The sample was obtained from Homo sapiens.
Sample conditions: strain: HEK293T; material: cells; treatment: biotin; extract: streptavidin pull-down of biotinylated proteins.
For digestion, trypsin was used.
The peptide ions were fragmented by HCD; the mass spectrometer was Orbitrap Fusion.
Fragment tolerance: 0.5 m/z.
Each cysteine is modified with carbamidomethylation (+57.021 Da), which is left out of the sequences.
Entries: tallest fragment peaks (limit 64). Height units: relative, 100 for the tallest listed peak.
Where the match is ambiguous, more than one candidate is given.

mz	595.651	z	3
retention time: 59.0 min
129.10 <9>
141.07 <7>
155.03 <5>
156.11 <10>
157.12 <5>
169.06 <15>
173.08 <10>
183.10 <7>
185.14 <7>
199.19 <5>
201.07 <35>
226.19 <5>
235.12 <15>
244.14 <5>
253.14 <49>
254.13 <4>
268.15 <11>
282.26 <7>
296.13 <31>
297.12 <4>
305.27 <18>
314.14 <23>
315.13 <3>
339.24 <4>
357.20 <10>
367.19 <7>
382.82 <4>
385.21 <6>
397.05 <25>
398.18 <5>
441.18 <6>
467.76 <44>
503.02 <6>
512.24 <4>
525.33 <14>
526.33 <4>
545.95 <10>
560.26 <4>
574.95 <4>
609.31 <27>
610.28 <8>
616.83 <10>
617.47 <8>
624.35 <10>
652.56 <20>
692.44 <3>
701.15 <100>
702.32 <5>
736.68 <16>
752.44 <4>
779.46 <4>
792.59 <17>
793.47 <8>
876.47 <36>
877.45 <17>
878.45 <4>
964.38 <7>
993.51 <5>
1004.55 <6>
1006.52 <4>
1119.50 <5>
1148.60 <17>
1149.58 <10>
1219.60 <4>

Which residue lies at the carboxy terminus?
H = histidine.

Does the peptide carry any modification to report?
No.

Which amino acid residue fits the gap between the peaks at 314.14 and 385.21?
Difference 71.07, in line with alanine (A) (residue mass 71.04).

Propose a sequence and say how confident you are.
- KVSPNELILGWYATGH [0.90]

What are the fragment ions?
ion	m/z
y1	156.11
y3-H2O	296.13
y3	314.14
y4-H2O	367.19
y4	385.21
b8++	441.18
b12++	701.15
b13++	736.68
y14++	779.46
b11-H2O	1219.60

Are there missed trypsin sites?
n = 1; after K1.